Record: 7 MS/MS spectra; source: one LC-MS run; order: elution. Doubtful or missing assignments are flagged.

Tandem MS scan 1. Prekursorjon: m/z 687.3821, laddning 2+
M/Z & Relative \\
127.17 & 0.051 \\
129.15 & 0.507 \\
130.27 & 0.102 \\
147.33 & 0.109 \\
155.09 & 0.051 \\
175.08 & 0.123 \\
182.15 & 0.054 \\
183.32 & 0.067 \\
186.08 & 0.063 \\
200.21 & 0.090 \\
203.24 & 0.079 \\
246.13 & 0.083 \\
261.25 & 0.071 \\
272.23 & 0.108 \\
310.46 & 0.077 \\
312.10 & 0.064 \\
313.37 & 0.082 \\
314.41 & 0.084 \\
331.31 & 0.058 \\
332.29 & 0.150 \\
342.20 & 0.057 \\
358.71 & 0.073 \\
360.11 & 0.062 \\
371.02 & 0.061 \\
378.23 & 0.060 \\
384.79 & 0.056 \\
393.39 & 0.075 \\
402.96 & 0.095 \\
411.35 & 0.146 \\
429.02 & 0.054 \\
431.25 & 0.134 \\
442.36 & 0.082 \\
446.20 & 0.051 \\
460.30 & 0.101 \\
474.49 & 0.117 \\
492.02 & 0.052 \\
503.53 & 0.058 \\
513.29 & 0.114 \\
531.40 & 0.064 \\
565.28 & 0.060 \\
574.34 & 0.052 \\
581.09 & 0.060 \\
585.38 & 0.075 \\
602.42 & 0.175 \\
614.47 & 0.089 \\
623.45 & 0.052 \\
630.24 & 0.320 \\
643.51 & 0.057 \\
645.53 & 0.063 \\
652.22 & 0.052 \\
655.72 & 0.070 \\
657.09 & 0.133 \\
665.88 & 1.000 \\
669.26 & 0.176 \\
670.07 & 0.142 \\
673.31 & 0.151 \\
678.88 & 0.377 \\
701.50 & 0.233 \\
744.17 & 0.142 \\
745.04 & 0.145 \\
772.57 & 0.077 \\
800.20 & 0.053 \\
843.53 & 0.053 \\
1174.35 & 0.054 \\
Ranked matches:
1) KAMEAVAAQGK(carb)VK: probable
Modifications: carbamylation on K11
Formula: C58H104N18O18S
Taxon: Mus musculus
Fragment annotation: y1-H2O at 129.15 | y1 at 147.33 | b2-H2O at 182.15 | b2-NH3 at 183.32 | b2 at 200.21 | y2 at 246.13 | b3-H2O at 313.37 | b3-NH3 at 314.41 | b3 at 331.31 | b4-H2O at 442.36 | b4 at 460.30 | y4 at 474.49 | b5-H2O at 513.29 | b5 at 531.40 | y5-NH3 at 585.38 | y5 at 602.42 | b12 2+ or y12-H2O 2+ at 614.47 | y12 2+ at 623.45 | b6 at 630.24 | y6 at 673.31 | b7 at 701.50 | b8 at 772.57 | y8 at 843.53

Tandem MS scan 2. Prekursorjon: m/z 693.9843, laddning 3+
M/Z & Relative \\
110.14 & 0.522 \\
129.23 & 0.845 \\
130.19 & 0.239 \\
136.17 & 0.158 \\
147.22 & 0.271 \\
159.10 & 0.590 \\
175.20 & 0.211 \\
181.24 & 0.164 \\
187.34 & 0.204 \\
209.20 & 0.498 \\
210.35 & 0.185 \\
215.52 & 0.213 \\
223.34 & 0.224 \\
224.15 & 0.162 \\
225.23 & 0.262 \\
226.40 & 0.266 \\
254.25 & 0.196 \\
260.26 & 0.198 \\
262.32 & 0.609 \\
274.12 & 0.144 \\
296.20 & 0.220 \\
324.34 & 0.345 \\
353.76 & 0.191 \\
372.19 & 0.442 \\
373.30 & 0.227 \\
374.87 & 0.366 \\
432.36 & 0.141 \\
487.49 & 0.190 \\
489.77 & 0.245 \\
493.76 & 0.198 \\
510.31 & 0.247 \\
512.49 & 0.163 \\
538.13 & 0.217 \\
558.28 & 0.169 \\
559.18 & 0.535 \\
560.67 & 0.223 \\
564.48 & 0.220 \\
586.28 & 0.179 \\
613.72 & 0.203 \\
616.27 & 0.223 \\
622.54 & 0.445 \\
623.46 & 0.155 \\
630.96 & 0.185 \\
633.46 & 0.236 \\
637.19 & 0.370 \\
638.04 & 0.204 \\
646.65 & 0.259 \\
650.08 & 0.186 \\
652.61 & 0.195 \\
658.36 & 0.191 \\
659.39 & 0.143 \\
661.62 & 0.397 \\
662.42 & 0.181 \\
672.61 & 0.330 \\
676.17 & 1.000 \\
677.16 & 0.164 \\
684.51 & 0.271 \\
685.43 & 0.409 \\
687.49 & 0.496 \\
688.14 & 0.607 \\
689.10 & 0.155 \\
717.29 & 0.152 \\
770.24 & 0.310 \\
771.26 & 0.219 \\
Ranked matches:
1) LTWHSYPSEDDDKKDDK as its M+1 isotope: secure
Modifications: none
Formula: C90H131N23O34
Taxon: Mus musculus
Fragment annotation: immonium H at 110.14 | immonium Y at 136.17 | y1 at 147.22 | immonium W at 159.10 | y2 at 262.32 | y6 2+ at 374.87 | y7 2+ at 432.36 | y8 2+ at 489.77 | b4 at 538.13 | y15 3+ at 622.54 | y5 at 633.46 | y11 2+ at 646.65

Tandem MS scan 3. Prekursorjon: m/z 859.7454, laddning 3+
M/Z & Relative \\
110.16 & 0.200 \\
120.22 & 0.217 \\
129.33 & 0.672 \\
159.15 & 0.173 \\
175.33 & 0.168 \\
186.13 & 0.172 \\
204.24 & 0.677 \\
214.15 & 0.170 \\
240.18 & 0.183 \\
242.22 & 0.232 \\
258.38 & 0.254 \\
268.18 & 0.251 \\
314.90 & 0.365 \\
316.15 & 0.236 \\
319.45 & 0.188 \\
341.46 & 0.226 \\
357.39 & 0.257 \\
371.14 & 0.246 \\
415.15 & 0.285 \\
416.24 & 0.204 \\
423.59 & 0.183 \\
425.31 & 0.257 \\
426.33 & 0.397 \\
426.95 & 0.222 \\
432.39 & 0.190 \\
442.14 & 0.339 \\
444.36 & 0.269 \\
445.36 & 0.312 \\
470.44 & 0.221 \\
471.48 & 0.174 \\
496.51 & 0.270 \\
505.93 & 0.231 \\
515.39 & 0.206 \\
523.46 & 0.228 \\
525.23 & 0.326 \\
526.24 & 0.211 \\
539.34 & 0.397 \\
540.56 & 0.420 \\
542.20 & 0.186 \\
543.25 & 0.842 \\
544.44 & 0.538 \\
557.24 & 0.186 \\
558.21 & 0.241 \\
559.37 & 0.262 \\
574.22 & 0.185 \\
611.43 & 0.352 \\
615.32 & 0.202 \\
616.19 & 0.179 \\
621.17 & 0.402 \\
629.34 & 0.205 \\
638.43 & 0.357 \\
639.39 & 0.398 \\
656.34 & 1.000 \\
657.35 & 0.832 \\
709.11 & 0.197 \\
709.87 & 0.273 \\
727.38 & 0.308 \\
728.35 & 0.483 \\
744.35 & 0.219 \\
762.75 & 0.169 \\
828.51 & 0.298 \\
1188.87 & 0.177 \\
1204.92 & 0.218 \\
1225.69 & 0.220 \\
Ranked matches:
1) KTETVC(cam)TFQDGALVQHQQWDGK as its M+1 isotope: uncertain
Fragment annotation: immonium H at 110.16 | immonium F at 120.22 | immonium W at 159.15 | y2-H2O at 186.13 | y2 at 204.24 | b4-H2O at 442.14 | b5-NH3 at 542.20 | b5 at 559.37 | y5-H2O at 615.32 | y6-NH3 at 744.35

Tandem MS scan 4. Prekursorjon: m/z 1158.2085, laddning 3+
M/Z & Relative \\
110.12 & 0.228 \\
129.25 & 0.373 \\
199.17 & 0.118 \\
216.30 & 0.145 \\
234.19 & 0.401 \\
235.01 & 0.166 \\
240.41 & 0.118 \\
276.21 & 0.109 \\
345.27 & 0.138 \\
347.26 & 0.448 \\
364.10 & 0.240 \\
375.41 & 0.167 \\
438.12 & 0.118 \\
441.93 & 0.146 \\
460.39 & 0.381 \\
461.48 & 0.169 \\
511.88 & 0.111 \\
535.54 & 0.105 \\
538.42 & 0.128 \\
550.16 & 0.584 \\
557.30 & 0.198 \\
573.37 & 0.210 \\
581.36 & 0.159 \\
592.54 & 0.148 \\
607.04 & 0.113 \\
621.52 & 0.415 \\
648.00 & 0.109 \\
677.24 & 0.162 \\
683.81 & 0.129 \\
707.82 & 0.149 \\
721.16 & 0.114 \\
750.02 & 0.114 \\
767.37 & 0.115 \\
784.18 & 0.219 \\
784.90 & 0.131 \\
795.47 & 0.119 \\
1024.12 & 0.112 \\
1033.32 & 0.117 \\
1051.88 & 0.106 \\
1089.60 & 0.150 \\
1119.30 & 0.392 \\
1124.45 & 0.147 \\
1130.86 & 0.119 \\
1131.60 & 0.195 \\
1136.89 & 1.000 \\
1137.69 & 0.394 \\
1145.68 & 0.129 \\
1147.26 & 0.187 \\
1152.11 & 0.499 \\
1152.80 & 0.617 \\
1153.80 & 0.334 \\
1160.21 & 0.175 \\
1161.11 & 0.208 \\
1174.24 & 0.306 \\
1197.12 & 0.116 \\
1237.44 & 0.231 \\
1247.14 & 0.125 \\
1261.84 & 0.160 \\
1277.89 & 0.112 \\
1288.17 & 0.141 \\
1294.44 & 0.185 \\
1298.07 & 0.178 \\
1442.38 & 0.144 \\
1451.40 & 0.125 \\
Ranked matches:
1) KESESC(cam)DC(cam)LQ(deam)GFQLTHSLGGGTGSGM(ox)GTLLISK: outside chance
2) KESESC(cam)DC(cam)LQGFQLTHSLGGGTGSGM(ox)GTLLISK as its M+1 isotope: outside chance
Fragment annotation for the first candidate: immonium H at 110.12 | y2 at 234.19 | b3 at 345.27 | y3 at 347.26 | y4 at 460.39 | y10 2+ at 511.88 | y5 at 573.37 | y22 2+ at 1089.60 | b21 2+ at 1147.26 | prec-H2O 3+ at 1152.11 | y13 at 1237.44 | y14 at 1294.44 | b25 2+ at 1298.07 | b12 or b28-NH3 2+ at 1442.38

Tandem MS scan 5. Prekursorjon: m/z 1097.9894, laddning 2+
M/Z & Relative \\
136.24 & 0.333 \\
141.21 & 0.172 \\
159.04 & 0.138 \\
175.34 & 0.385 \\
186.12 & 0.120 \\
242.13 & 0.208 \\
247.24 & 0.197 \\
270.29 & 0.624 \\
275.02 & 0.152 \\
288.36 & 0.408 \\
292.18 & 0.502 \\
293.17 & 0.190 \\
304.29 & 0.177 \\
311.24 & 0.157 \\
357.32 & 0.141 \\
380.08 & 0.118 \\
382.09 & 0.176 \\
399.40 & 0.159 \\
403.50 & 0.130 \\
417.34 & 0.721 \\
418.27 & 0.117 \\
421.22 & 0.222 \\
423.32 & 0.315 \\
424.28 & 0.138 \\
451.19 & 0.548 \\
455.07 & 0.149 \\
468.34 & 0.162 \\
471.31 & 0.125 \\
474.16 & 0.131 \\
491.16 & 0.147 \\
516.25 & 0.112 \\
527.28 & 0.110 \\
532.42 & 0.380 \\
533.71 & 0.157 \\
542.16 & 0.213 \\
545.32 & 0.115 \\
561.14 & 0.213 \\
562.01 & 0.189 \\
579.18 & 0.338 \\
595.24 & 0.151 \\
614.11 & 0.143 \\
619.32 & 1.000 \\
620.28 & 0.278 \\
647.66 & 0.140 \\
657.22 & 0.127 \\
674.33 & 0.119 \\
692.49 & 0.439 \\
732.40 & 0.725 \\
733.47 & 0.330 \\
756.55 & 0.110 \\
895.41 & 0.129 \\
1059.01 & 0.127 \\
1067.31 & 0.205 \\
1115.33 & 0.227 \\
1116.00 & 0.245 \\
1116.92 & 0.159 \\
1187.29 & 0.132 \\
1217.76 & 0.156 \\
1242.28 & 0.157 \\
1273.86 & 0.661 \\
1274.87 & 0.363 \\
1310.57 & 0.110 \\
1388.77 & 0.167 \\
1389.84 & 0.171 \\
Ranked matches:
1) ASEYQLN(deam)DSAGYYLSDLER: probable
Modifications: deamidation on N7
Formula: C95H139N23O37
Taxon: Mus musculus
Fragment annotation: immonium Y at 136.24 | b2-H2O at 141.21 | b2 at 159.04 | y1 at 175.34 | b3-H2O at 270.29 | b3 at 288.36 | y2 at 304.29 | y3-H2O at 399.40 | y3 at 417.34 | y3 13C at 418.27 | a4 at 423.32 | b4 at 451.19 | y4 at 532.42 | b5 at 579.18 | y5 at 619.32 | y5 13C at 620.28 | b6-H2O at 674.33 | b6 at 692.49 | y6 at 732.40 | y6 13C at 733.47 | y7 at 895.41 | y11 at 1273.86 | y11 13C at 1274.87 | y12 at 1388.77 | y12 13C at 1389.84

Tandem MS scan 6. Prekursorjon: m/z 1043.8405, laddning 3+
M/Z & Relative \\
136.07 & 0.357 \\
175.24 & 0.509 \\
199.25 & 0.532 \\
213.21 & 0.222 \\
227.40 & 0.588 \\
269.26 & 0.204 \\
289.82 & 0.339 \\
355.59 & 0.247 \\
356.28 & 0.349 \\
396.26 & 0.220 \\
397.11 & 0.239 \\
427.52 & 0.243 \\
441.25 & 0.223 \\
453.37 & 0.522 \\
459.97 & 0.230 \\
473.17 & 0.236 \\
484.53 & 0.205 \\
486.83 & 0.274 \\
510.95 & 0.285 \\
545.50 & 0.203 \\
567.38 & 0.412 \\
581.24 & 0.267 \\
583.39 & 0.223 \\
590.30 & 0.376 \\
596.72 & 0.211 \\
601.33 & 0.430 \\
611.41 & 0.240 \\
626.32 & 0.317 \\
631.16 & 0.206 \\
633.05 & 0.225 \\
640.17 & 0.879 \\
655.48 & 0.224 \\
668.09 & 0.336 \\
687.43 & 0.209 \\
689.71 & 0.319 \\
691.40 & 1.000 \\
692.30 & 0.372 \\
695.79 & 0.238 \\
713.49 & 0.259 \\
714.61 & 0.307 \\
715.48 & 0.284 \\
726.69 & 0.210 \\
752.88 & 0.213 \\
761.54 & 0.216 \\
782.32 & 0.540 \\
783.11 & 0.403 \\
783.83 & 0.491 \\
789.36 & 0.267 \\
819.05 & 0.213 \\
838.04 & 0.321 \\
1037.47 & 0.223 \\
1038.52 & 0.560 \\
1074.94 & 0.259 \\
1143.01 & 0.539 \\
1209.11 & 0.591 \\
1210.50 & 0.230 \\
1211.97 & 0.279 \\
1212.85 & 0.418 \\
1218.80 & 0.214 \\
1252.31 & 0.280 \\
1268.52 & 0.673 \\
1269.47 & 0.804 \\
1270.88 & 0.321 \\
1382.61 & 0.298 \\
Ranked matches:
1) LLEMNLMHAPQVADAILGN(deam)QMFTHYDR: uncertain
2) LLEMNLMHAPQVADAILGNQ(deam)MFTHYDR: outside chance
3) LLEMNLMHAPQVADAILGNQMFTHYDR as its M+1 isotope: outside chance
Fragment annotation for the first candidate: immonium Y at 136.07 | y1 at 175.24 | a2 at 199.25 | b2 or y3 2+ at 227.40 | b3 at 356.28 | y3 at 453.37 | b5-H2O at 583.39 | y4 at 590.30 | b5 at 601.33 | b11 2+ at 640.17 | b12 2+ at 689.71 | y5 at 691.40 | y5 13C at 692.30 | b6 at 714.61 | b14 2+ at 782.32 | y13 2+ at 783.83 | y19 2+ at 1074.94 | y20 2+ at 1143.01 | y9 at 1212.85 | y10 at 1269.47 | b23 2+ at 1270.88 | y11 at 1382.61

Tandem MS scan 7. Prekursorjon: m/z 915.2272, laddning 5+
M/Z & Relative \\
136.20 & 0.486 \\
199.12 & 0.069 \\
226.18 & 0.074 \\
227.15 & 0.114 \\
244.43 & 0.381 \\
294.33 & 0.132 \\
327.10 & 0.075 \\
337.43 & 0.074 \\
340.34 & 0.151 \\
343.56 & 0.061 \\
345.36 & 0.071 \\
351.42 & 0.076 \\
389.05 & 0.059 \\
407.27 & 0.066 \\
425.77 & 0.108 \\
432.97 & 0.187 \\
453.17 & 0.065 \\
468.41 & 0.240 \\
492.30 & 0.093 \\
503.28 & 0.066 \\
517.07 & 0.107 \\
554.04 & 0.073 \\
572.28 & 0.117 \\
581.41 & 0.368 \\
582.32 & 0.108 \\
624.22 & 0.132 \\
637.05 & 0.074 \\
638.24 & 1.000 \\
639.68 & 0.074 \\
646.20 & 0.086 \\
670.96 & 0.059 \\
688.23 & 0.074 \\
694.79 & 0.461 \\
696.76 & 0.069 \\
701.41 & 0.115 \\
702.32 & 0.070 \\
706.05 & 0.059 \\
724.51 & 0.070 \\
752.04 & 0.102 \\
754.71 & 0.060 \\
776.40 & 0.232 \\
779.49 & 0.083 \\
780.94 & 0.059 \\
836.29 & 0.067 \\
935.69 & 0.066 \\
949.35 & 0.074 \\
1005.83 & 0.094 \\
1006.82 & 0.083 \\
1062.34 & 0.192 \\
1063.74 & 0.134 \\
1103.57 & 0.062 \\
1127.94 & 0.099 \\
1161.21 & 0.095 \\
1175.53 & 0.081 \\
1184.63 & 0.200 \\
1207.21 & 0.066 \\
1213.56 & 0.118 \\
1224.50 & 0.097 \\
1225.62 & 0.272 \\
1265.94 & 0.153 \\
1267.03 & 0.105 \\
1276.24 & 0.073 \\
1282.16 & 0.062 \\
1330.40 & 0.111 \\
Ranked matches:
1) RHPYFYAPELLYYAEQYNEILTQC(cam)C(cam)AEADKESC(cam)LTPK as its M+1 isotope: favoured
2) RHPYFYAPELLYYAEQYN(deam)EILTQC(cam)C(cam)AEADKESC(cam)LTPK: outside chance
Fragment annotation for the first candidate: immonium Y at 136.20 | y2-H2O at 226.18 | y2-NH3 at 227.15 | y2 at 244.43 | b2 at 294.33 | y3 at 345.36 | b5 2+ at 351.42 | b6 2+ at 432.97 | b7 2+ at 468.41 | b8 2+ at 517.07 | b9 2+ at 581.41 | b10 2+ at 638.24 | y11 2+ at 639.68 | b11 2+ at 694.79 | b5 at 701.41 | y19 3+ at 752.04 | b7 at 935.69 | y26 3+ or y18 2+ at 1062.34 | b19 2+ at 1224.50 | y21 2+ at 1265.94

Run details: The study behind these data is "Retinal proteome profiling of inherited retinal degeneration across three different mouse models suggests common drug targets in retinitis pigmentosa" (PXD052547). The sample was taken from Mus musculus. Sample conditions: material: retina; genotype: RhoP23H/WT heterozygous; health: retinitis pigmentosa model (autosomal dominant). Proteins were proteolysed with trypsin. Precursors were fragmented using HCD; instrument: Orbitrap Fusion Lumos. Expect fragment mass errors of up to 0.5 m/z.